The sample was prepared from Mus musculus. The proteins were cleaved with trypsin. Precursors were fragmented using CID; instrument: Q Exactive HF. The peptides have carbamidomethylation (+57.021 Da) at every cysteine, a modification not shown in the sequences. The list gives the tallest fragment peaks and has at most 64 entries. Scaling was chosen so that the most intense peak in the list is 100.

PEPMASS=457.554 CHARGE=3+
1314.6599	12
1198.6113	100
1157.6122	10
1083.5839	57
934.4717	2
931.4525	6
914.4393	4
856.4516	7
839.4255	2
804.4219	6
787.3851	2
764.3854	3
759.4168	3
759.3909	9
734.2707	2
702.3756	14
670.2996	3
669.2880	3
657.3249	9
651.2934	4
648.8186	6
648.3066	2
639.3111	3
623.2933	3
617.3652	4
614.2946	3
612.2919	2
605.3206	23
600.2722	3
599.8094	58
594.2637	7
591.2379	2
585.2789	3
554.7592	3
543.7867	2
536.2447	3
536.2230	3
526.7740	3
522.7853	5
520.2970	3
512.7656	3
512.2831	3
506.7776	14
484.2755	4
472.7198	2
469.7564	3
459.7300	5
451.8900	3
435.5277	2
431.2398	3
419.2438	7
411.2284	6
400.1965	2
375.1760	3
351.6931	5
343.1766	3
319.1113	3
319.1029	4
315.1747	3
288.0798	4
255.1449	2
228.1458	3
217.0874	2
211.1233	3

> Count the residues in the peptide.
Peptide length = 12 residues.

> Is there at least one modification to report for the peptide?
Negative.

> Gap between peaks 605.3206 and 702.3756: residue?
Spacing 97.0550 -> proline (P), residue mass 97.0528.

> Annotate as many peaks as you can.
228.1458,AR internal
288.0798,b3
343.1766,y5-NH3++
351.6931,y5++
419.2438,y3
451.8900,precursor-NH3+++
506.7776,y8++
554.7592,b10++
594.2637,b6-H2O
599.8094,y10++
605.3206,y4
648.3066,y11-H2O++
648.8186,y11-NH3++
651.2934,b7-H2O
657.3249,y11++
669.2880,b7
702.3756,y5
759.3909,y6
839.4255,y7-NH3
856.4516,y7
1083.5839,y9
1198.6113,y10

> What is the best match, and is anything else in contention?
* GDDARPGPWRPF 99%

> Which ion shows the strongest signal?
The peak at m/z 1198.6113 belongs to y10, i.e. the last 10 residues (DARPGPWRPF), charge 1+.

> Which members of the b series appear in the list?
b3, b7 and b10.

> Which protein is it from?
Eukaryotic translation initiation factor 3 subunit A (Eif3a, P23116), residues 1122 to 1133.

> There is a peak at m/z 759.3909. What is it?
For m/z 759.3909, the assignment is y6: the last 6 residues (GPWRPF), charge 1+.